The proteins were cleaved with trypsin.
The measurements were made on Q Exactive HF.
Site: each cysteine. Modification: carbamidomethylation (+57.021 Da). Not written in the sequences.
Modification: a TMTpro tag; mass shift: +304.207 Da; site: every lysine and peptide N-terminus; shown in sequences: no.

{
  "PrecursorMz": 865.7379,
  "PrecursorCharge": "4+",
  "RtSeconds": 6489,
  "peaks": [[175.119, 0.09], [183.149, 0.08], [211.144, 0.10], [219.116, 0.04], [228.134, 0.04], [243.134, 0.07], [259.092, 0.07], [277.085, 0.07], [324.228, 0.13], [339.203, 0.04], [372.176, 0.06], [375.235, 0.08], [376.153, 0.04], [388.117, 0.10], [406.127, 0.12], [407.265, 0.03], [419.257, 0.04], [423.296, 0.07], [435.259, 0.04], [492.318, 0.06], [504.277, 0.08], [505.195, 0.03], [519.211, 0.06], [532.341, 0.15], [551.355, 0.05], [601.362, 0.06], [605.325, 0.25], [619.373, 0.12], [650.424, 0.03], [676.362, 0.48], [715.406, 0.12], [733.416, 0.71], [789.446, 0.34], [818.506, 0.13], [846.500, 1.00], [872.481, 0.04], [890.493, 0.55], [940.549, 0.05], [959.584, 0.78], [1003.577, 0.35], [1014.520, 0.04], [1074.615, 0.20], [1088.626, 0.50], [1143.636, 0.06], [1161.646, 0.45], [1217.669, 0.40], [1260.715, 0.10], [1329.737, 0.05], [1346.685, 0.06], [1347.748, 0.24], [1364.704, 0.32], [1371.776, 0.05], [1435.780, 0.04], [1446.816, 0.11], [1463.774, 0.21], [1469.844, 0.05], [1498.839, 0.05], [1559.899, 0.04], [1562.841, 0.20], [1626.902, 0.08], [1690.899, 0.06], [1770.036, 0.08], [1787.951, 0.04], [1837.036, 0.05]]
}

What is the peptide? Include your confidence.
GGISNILEEM[Oxidation]VVQPLLVSVSALTLATETVR (high)

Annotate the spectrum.
| m/z | ion |
|---|---|
| 175.119 | y1 |
| 183.149 | PL-CO internal |
| 211.144 | PL internal |
| 228.134 | NI internal |
| 243.134 | LE internal |
| 259.092 | EE internal |
| 277.085 | EM[Oxidation] internal |
| 324.228 | PLL internal |
| 339.203 | QPL internal |
| 372.176 | LEE internal |
| 375.235 | y3 |
| 376.153 | EM[Oxidation]V internal |
| 388.117 | EEM[Oxidation]-H2O internal |
| 406.127 | EEM[Oxidation] internal |
| 419.257 | b2 |
| 423.296 | PLLV internal |
| 504.277 | y4 |
| 505.195 | EEM[Oxidation]V internal |
| 519.211 | LEEM[Oxidation] internal |
| 532.341 | b3 |
| 601.362 | b4-H2O |
| 605.325 | y5 |
| 619.373 | b4 |
| 676.362 | y6 |
| 715.406 | b5-H2O |
| 733.416 | b5 |
| 789.446 | y7 |
| 818.506 | a6 |
| 846.500 | b6 |
| 872.481 | y8-H2O |
| 890.493 | y8 |
| 940.549 | y18-H2O^2+ |
| 959.584 | b7 |
| 1003.577 | y9 |
| 1074.615 | y10 |
| 1088.626 | b8 |
| 1143.636 | y11-H2O |
| 1161.646 | y11 |
| 1217.669 | b9 |
| 1260.715 | y12 |
| 1329.737 | y13-H2O |
| 1346.685 | b10-H2O |
| 1347.748 | y13 |
| 1364.704 | b10 |
| 1435.780 | a11 |
| 1446.816 | y14 |
| 1463.774 | b11 |
| 1498.839 | b12-CH4SO |
| 1559.899 | y15 |
| 1562.841 | b12 |
| 1626.902 | b13-CH4SO |
| 1690.899 | b13 |
| 1770.036 | y17 |
| 1787.951 | b14 |
| 1837.036 | b15-CH4SO |